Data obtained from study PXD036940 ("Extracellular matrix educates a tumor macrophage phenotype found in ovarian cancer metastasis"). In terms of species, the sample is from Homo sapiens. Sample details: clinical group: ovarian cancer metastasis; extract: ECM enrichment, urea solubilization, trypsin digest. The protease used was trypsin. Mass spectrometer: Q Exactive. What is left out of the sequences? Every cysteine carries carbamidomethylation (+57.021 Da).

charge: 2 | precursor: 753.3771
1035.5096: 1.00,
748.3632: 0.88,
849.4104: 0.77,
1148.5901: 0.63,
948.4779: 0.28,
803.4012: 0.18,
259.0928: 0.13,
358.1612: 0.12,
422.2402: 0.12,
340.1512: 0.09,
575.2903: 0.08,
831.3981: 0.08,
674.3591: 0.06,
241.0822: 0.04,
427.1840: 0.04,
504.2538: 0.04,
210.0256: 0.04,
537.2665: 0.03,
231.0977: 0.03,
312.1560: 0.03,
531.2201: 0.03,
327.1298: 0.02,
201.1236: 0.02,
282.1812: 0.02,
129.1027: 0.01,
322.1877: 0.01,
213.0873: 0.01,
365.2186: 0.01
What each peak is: 365.2186: y3 | 422.2402: y4 | 537.2665: y5 | 748.3632: y7 | 849.4104: y8 | 948.4779: y9 | 1035.5096: y10 | 1148.5901: y11 | 259.0928: b2 | 358.1612: b3 | 129.1027: y1-H2O | 201.1236: y2-NH3 | 831.3981: y8-H2O | 241.0822: b2-H2O | 340.1512: b3-H2O | 231.0977: a2 | 327.1298: internal PND | 531.2201: internal PNDGF
Putative peptide: EEVLSVTPNDGFAK (confident, 99%)
PTMs: none
Theoretical neutral mass: 1504.7409 Da
Matched intensity: 90%
Cleavages seen: 9 of 13
Source protein: Aspartyl/asparaginyl beta-hydroxylase (ASPH, Q12797)
Protein's organism: Homo sapiens
Cleavage: one end was not made by the enzyme
Stretches of unproven order: P8-N9, F12-K14